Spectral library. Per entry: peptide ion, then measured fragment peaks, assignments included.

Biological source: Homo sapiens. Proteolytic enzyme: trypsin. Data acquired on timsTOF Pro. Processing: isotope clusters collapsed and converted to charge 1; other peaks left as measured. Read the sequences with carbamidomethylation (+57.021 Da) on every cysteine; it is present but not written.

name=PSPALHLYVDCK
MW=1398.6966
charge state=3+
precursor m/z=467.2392
254.093; 28
284.124; 26
296.187; 19
307.146; 67 (y2)
322.186; 19
333.208; 27
353.182; 37 (b4)
364.236; 21 (internal LHL)
365.152; 23
368.199; 27
391.242; 55
413.189; 20
422.172; 83 (y3)
448.255; 20 (b5-H2O)
472.221; 41
480.291; 18
513.286; 25 (internal HLYV)
516.248; 36
521.240; 52 (y4)
524.273; 29 (y8++)
532.321; 66
541.332; 18
565.288; 24
574.298; 30
608.309; 22 (y10++)
609.309; 50
630.302; 48
651.834; 44 (y11++)
658.295; 19
658.392; 22
668.396; 23
684.301; 49 (y5)
685.302; 50
797.392; 100 (y6)
812.429; 55
863.487; 21
909.496; 49
934.452; 32 (y7)
997.503; 23
1119.574; 38
$$$$
Confidence in the match: 99%

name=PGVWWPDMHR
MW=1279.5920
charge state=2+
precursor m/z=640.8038
276.129; 5
286.151; 8
312.173; 6 (y2)
327.201; 5
328.170; 5
345.167; 4
367.164; 4
395.203; 5
396.244; 8
406.190; 4
417.120; 4
429.248; 6
440.227; 16 (b4)
443.212; 20 (y3)
448.218; 4
453.260; 6
480.647; 8
515.242; 6
589.810; 6
595.273; 6
597.272; 5
598.316; 14
626.311; 15 (b5)
650.277; 4
655.296; 100 (y5)
732.404; 5
755.355; 10
823.460; 11
824.374; 4
841.377; 58 (y6)
889.455; 8
955.471; 14
988.270; 4
1027.458; 29 (y7)
1054.529; 11
1183.541; 8 (y9)
1198.619; 12
1280.412; 5
1280.601; 91 (parent)
1280.705; 9
$$$$
Confidence in the match: 99%

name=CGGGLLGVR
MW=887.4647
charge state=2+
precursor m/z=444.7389
275.079; 7 (b3)
314.185; 2 (y3-NH3)
315.075; 7
331.207; 29 (y3)
332.100; 4 (b4)
343.142; 2
355.204; 2
370.245; 2
400.165; 2
401.167; 3
405.169; 3
417.189; 4
427.266; 7 (y4-NH3)
428.164; 4
435.732; 4 (parent-H2O++)
500.260; 2
518.258; 4
533.294; 3
556.258; 3
557.376; 18 (y5)
588.830; 2
614.399; 36 (y6)
625.350; 2
632.352; 2
633.346; 2
648.306; 4
671.421; 84 (y7)
710.435; 2
711.417; 6 (y8-NH3)
728.443; 100 (y8)
746.424; 3
757.344; 4
758.336; 3
775.359; 3
871.449; 13
887.477; 10
910.523; 2
1063.565; 3
1091.562; 4
1292.589; 11
$$$$
Confidence in the match: 99%

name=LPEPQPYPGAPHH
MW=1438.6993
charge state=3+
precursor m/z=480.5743
226.118; 4 (internal PGA)
275.124; 4 (y2-H2O)
322.173; 4 (b3-H2O)
323.166; 4
324.156; 5 (internal PEP)
369.208; 5
389.240; 4
390.184; 20 (y3)
397.210; 9
432.232; 5
437.245; 6 (b4)
454.263; 9
458.242; 5
460.228; 22 (internal PGAPH)
470.239; 4
478.241; 8
507.587; 5
518.246; 14 (y5)
526.304; 5
532.318; 4
537.301; 10 (a5)
543.313; 67
549.264; 4 (internal PEPQP)
562.315; 6
565.297; 70 (b5)
597.294; 4
600.302; 3
615.301; 100 (y6)
644.363; 16
659.325; 6
662.360; 4 (b6)
663.360; 5
678.342; 9
714.385; 5
716.314; 11
726.305; 4
731.393; 67
799.358; 5
1242.650; 7
1519.760; 8
$$$$
Confidence in the match: 99%